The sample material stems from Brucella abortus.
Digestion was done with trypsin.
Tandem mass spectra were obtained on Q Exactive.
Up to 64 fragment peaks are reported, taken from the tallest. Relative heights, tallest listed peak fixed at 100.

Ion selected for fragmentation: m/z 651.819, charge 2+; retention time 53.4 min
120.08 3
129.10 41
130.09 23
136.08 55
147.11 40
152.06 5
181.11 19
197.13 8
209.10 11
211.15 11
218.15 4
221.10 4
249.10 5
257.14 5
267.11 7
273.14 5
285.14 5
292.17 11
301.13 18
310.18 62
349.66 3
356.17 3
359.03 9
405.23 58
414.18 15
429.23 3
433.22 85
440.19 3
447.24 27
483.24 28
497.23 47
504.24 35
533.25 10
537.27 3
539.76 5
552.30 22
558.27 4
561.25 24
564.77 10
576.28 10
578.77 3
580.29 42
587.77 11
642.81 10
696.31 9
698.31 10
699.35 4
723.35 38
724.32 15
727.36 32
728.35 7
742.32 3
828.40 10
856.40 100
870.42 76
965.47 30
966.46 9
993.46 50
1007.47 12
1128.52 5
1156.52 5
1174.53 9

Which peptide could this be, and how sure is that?
(pyro)-QIAHFFEHYK
Estimated probability: 99%
Lower-ranked matches: none

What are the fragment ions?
[(147.11, "y1"), (310.18, "y2"), (447.24, "y3"), (576.28, "y4"), (723.35, "y5"), (870.42, "y6"), (504.24, "y7 2+"), (539.76, "y8 2+"), (433.22, "b4"), (580.29, "b5"), (727.36, "b6"), (856.40, "b7"), (993.46, "b8"), (497.23, "b8 2+"), (1156.52, "b9"), (578.77, "b9 2+"), (129.10, "y1-H2O"), (130.09, "y1-NH3"), (292.17, "y2-H2O"), (429.23, "y3-H2O"), (558.27, "y4-H2O"), (197.13, "a2"), (405.23, "a4"), (552.30, "a5"), (828.40, "a7"), (965.47, "a8"), (1128.52, "a9"), (642.81, "precursor-H2O 2+"), (181.11, "int(AH-CO)"), (209.10, "int(AH)"), (257.14, "int(HF-CO)"), (273.14, "int(HY-CO)"), (285.14, "int(HF)"), (301.13, "int(HY)"), (356.17, "int(AHF)"), (414.18, "int(FEH)"), (561.25, "int(HFFE)"), (120.08, "F immonium"), (136.08, "Y immonium")]